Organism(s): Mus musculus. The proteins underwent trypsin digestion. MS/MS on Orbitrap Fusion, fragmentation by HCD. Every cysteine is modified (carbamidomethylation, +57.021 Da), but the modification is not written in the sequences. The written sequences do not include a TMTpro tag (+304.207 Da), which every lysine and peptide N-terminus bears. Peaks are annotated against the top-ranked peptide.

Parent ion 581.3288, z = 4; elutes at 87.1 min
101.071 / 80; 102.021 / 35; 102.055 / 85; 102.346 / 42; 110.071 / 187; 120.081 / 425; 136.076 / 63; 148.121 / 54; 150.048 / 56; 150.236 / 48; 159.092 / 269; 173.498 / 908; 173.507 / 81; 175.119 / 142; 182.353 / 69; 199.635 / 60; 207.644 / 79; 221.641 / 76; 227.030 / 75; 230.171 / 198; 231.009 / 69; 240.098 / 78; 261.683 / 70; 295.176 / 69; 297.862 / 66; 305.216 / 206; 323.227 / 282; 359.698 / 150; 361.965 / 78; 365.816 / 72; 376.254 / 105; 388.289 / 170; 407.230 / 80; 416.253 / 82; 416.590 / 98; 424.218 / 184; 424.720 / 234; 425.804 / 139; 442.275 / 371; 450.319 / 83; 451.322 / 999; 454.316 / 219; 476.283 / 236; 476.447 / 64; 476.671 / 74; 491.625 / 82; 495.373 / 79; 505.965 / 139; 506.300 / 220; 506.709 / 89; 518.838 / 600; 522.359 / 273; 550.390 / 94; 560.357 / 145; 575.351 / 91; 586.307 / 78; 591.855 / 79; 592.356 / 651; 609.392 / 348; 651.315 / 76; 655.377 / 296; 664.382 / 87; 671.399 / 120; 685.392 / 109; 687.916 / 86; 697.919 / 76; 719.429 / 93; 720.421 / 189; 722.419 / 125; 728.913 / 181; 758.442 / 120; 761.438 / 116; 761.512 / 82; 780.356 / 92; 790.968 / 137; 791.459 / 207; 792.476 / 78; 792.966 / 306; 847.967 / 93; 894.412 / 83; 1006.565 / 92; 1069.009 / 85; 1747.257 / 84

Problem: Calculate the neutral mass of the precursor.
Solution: From (m/z − 1.00728) × 4 we get 2321.286 Da.

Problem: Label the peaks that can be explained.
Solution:
451.322,y(1)
522.359,y(2)
261.683,y(2)^2
609.392,y(3)
425.804,b(2)^2
454.316,b(3)^2
518.838,b(4)^2
592.356,b(5)^2
685.392,b(6)^2
728.913,b(7)^2
720.421,y(4)-17
101.071,imm(Q)
102.055,imm(E)
159.092,imm(W)
305.216,whole tag

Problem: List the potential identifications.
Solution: KLGEM(+15.99)WSEQSAK
Certainty: almost certain

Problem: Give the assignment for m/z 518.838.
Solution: m/z 518.838 corresponds to b(4)^2, i.e. the first 4 residues (KLGE), charge 2+.

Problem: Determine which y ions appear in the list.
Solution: y1, y2 and y3.

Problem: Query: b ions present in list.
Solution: b2, b3, b4, b5, b6 and b7.

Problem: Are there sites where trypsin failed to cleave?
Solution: Yes; the enzyme missed 1, after K1.